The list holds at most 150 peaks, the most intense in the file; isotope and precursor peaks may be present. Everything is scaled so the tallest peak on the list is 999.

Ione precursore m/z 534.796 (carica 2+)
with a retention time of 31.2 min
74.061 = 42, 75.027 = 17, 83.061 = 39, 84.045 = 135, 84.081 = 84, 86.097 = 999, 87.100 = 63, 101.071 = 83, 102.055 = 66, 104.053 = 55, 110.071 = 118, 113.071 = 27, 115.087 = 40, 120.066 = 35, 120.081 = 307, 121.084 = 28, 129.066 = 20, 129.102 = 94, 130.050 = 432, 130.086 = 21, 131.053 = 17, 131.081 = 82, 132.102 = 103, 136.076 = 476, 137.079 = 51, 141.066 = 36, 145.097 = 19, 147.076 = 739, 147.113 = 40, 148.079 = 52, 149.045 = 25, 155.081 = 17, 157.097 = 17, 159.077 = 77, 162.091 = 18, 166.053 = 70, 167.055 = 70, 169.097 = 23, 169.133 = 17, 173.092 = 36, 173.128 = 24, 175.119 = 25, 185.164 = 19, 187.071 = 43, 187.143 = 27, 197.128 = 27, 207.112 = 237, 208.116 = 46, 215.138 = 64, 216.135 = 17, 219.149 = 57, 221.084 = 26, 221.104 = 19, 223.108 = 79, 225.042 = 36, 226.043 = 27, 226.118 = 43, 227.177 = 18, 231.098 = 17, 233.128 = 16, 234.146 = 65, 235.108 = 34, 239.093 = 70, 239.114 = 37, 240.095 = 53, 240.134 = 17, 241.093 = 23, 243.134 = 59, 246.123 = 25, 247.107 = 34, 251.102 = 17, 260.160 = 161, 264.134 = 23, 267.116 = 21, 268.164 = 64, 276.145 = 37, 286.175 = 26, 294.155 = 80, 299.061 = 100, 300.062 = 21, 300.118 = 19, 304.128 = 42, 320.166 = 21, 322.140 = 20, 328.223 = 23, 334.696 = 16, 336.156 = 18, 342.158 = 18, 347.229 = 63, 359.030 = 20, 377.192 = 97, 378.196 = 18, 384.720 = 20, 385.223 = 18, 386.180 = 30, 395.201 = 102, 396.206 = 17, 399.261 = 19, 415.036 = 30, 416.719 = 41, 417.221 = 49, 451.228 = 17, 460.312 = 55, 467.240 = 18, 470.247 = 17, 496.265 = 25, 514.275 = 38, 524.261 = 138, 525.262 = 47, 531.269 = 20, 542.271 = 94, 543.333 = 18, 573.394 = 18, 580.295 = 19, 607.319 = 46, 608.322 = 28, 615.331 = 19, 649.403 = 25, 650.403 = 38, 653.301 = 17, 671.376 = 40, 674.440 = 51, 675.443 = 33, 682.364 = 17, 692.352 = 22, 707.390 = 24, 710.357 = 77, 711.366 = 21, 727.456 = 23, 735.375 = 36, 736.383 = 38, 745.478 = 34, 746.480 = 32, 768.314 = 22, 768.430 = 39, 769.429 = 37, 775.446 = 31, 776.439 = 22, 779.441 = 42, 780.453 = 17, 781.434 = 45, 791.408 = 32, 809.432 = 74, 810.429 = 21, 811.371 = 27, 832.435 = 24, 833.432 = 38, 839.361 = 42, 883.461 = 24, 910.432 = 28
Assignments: immonium L/I (86.097) | y1 (147.076) | y1-NH3 (130.050) | immonium F (120.081) | y2 (260.160) | b5-H2O (524.261) | immonium Q-NH3 (84.045) | immonium H (110.071) | b4 (395.201) | b4-H2O (377.192) | b5 (542.271) | a2 (129.102) | immonium Q (101.071) | b3 (294.155) | b7 (710.357) | b8 (809.432) | int PAV (268.164) | immonium L/I iso1 (87.100) | y2-NH3 (243.134) | y1 iso1 (148.079) | b5-H2O iso1 (525.262) | a8 (781.434) | immonium T (74.061) | a5 (514.275) | int HT (239.114) | b3-H2O (276.145) | b8-H2O (791.408) | y7 (775.446) | int HTF (386.180) | immonium F iso1 (121.084) | int PA (169.097) | b7-H2O (692.352) | b6^2 (320.166) | b8 iso1 (810.429) | b7 iso1 (711.366) | y1-H2O (129.066) | int HT-H2O (221.104) | b4-H2O iso1 (378.196) | b4 iso1 (396.206) | a7 (682.364) | b2 (157.097) | y1-NH3 iso1 (131.053)
Suggested sequence: GVHTFPAVLQ [very strong]
Calculated monoisotopic mass: 1067.5764 Da
Intensity explained: 51%
Bond coverage: 8 of 9
Observed mass: 1067.577 Da

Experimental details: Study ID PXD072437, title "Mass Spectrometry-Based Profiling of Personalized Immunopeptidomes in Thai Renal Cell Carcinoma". The sample is from Homo sapiens. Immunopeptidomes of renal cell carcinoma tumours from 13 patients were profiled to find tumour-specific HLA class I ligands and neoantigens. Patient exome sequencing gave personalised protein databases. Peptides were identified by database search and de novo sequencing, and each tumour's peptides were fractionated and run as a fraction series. Protease: none. Acquisition instrument: Q Exactive HF.